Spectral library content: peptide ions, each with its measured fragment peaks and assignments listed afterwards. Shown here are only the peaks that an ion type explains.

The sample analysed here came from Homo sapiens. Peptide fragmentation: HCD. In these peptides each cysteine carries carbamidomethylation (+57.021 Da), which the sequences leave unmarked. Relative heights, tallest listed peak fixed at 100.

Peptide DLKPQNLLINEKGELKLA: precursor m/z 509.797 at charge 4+
1) peak 185.129 / 2 y2-H2O
2) peak 201.124 / 33 a2
3) peak 226.119 / 4 PQ internal
4) peak 229.119 / 7 b2
5) peak 340.162 / 7 PQN internal
6) peak 348.688 / 7 b6^2+
7) peak 372.217 / 2 y10^3+
8) peak 372.551 / 2 y10^3+ iso1
9) peak 379.737 / 5 y7^2+
10) peak 444.258 / 4 y8^2+
11) peak 453.244 / 4 PQNL internal
12) peak 468.257 / 6 KPQN internal
13) peak 492.768 / 6 y9-NH3^2+
14) peak 501.279 / 35 y9^2+
15) peak 549.310 / 8 y10-NH3^2+
16) peak 557.821 / 100 y10^2+
17) peak 560.659 / 3 y15^3+
18) peak 564.320 / 2 b5-H2O
19) peak 582.327 / 10 b5
20) peak 603.358 / 17 y16^3+
21) peak 603.690 / 32 y16^3+ iso1
22) peak 605.853 / 6 y11-NH3^2+
23) peak 614.363 / 82 y11^2+
24) peak 670.905 / 11 y12^2+
25) peak 671.410 / 12 y12^2+ iso1
26) peak 679.342 / 7 b6-NH3
27) peak 696.370 / 29 b6
28) peak 727.926 / 10 y13^2+
29) peak 728.429 / 11 y13^2+ iso1
30) peak 783.444 / 3 y14-NH3^2+
31) peak 791.956 / 3 y14^2+
32) peak 809.451 / 10 b7
33) peak 840.482 / 6 y15^2+
34) peak 840.982 / 8 y15^2+ iso1
How sure: 90%

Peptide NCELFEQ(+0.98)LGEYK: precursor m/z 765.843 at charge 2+
1) peak 120.081 / 70 imm F
2) peak 129.102 / 62 y1-H2O
3) peak 130.086 / 33 y1-NH3
4) peak 136.076 / 46 imm Y
5) peak 147.113 / 74 y1
6) peak 247.087 / 25 a2
7) peak 258.055 / 23 b2-NH3
8) peak 262.086 / 14 CE-CO internal
9) peak 275.080 / 100 b2
10) peak 277.119 / 32 FE internal
11) peak 290.082 / 27 CE internal
12) peak 300.156 / 26 Q(+0.98)LG internal
13) peak 310.176 / 88 y2
14) peak 387.098 / 28 b3-NH3
15) peak 404.124 / 80 b3
16) peak 439.219 / 14 y3
17) peak 478.235 / 29 y4-H2O
18) peak 496.240 / 79 y4
19) peak 609.322 / 77 y5
20) peak 738.371 / 42 y6
21) peak 867.411 / 73 y7
22) peak 1014.474 / 91 y8
23) peak 1127.561 / 59 y9
24) peak 1256.613 / 45 y10
How sure: 99%